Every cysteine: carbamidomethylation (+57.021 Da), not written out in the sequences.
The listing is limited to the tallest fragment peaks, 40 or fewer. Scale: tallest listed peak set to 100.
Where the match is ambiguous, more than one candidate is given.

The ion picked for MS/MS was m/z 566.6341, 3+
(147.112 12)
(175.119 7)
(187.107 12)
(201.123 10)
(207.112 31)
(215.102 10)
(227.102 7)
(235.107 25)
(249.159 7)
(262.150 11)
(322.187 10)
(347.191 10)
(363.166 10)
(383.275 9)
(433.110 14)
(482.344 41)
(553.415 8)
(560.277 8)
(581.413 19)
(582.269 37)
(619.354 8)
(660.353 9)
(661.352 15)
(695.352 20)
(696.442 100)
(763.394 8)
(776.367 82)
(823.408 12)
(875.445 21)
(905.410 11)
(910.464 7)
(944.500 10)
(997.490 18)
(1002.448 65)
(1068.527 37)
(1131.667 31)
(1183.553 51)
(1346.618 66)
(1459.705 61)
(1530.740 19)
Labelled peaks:
147.112 y_1
560.277 y_4
1002.448 y_8
383.275 b_3
482.344 b_4
581.413 b_5
696.442 b_6
553.415 a_5
Potential peptides:
#1 RLLVVDPETDEHFK - secure
Precursor mass error: +1.2 ppm
Protein match: Na(+)/H(+) exchange regulatory cofactor NHE-RF2 (NHERF2, Q15599)
Protein's organism: Homo sapiens
Order not fixed by the main ion series: R1-L3, P7-D10, E11-F13

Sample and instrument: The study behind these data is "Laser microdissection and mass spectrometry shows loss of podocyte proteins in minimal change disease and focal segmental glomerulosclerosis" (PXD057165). The sample originates from Homo sapiens. Observational proteomic study comparing podocyte proteins in laser-microdissected glomeruli from kidney biopsies of adults with minimal change disease and primary focal segmental glomerulosclerosis against membranous nephropathy (proteinuric control) and time-zero kidney transplant biopsies (nonproteinuric control). Each case was processed and analysed separately by label-free LC-MS/MS. Protease used: trypsin. MS used: Q Exactive.